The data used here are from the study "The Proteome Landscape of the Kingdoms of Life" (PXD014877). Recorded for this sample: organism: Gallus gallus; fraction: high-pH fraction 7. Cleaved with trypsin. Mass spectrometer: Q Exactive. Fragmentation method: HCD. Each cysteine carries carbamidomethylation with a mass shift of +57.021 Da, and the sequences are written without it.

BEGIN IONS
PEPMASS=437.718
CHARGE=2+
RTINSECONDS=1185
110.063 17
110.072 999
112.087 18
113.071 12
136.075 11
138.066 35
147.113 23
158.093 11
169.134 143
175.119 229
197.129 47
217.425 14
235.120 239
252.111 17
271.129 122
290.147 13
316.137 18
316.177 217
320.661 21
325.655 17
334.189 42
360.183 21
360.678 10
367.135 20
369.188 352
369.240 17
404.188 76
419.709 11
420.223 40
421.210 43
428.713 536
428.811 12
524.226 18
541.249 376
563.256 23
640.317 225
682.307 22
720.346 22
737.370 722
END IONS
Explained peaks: 110.072: imm(H); 112.087: imm(R-NH3); 158.093: y1-NH3; 169.134: int. PV-CO; 175.119: y1; 197.129: int. PV; 235.120: b2; 252.111: int. HN; 271.129: y4++; 290.147: y2; 316.177: b3-H2O; 320.661: y5++; 334.189: b3; 360.183: y6-H2O++; 360.678: y6-NH3++; 367.135: int. HND; 369.188: y6++; 404.188: y3; 428.713: parent-H2O++; 524.226: y4-NH3; 541.249: y4; 563.256: int. PVHND; 640.317: y5; 682.307: b6-H2O; 720.346: y6-NH3; 737.370: y6
Suggested sequence: HPVHNDR
Est. probability: 99%
Other contenders: none
Chemical formula: C36H55N15O11 | Explained intensity: 94% | From protein: G protein-coupled receptor 107 (GPR107, A0A8V1AJ53) | Protein positions: 198-204 | Order taken from the database: none